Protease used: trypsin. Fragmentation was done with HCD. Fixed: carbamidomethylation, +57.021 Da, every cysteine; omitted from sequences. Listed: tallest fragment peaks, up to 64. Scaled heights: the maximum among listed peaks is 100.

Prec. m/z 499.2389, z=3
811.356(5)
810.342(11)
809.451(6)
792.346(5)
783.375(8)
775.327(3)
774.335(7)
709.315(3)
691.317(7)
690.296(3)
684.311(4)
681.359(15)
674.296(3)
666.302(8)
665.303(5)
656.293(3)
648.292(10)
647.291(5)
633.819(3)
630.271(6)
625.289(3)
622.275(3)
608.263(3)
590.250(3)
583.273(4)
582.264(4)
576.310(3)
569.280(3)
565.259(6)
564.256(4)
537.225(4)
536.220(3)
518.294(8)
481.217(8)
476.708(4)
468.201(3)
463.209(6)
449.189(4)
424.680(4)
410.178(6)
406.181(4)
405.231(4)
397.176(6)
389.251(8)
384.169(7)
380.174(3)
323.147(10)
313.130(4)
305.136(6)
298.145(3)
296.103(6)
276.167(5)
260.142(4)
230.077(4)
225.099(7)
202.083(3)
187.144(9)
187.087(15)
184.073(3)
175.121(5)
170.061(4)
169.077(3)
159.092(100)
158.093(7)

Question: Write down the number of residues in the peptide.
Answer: 12 residues.

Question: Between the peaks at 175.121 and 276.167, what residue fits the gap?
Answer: Measured gap 101.046 versus residue mass 101.048: a match to threonine (T).

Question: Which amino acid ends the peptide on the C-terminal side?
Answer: The residue is arginine (R).

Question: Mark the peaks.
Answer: 175.12 [y1 +R], 276.17 [y2 +T], 389.25 [y3 +I], 518.29 [y4 +E], 681.36 [y5 +Y], 809.45 [y6 +K], 405.23 [y6²⁺], 576.31 [y9²⁺ +DNI], 633.82 [y10²⁺ +D], 230.08 [b2 +ND], 158.09 [y1-NH3], 202.08 [a2]

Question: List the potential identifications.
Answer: NDDDNIKYEITR
Confidence in the match: 99%